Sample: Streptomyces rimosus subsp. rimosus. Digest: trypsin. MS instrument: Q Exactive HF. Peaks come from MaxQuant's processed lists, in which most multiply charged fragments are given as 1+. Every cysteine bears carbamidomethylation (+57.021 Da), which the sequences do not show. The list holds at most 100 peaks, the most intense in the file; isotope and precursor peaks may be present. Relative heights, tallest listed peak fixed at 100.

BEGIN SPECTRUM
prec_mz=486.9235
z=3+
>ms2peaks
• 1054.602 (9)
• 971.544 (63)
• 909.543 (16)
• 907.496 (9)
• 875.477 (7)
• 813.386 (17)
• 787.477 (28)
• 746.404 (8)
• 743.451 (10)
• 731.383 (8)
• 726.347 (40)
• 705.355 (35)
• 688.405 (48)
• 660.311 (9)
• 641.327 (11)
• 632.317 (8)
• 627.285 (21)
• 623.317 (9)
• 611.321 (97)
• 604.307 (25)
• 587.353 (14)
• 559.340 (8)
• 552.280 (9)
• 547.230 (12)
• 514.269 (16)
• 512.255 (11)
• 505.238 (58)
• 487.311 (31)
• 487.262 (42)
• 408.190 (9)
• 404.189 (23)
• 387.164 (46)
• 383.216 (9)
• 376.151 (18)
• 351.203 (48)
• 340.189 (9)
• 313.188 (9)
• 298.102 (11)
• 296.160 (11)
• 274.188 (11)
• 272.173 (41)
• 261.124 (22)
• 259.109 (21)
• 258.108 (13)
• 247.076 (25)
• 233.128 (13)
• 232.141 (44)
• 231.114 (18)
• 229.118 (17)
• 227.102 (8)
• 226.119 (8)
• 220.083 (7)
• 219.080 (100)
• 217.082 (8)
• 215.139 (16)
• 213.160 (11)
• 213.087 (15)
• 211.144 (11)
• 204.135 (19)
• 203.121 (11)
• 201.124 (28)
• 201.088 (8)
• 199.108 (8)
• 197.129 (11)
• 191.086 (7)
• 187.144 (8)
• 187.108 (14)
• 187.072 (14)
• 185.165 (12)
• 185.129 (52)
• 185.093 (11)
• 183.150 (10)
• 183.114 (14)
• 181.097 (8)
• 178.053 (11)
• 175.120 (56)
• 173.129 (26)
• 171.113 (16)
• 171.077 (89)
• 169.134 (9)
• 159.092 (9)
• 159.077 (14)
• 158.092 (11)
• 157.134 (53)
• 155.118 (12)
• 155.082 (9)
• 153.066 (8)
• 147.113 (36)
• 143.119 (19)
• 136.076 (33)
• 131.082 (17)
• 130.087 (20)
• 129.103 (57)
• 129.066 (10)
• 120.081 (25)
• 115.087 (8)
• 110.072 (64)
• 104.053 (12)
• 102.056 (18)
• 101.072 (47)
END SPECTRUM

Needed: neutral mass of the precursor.
From (m/z − 1.00728) × 3 we get 1457.749 Da.

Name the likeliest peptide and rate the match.
1. QALAGEALTVTGDGR (99%)

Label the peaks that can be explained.
175.120 (y1 +R) | 232.141 (y2 +G) | 404.189 (y4 +GD) | 505.238 (y5 +T) | 604.307 (y6 +V) | 705.355 (y7 +T) | 313.188 (b3 +QAL) | 641.327 (b7) | 158.092 (y1-NH3) | 387.164 (y4-NH3) | 296.160 (b3-NH3) | 552.280 (b6-H2O) | 623.317 (b7-H2O) | 101.072 (a1) | 102.056 (Imm-E)

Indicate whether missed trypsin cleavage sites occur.
None.

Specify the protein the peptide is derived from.
dTDP-glucose 4,6-dehydratase (strE2, A0ABY3YWX4), residues 203 to 217.

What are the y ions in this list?
y1, y2, y4, y5, y6 and y7.

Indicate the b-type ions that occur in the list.
b3 and b7.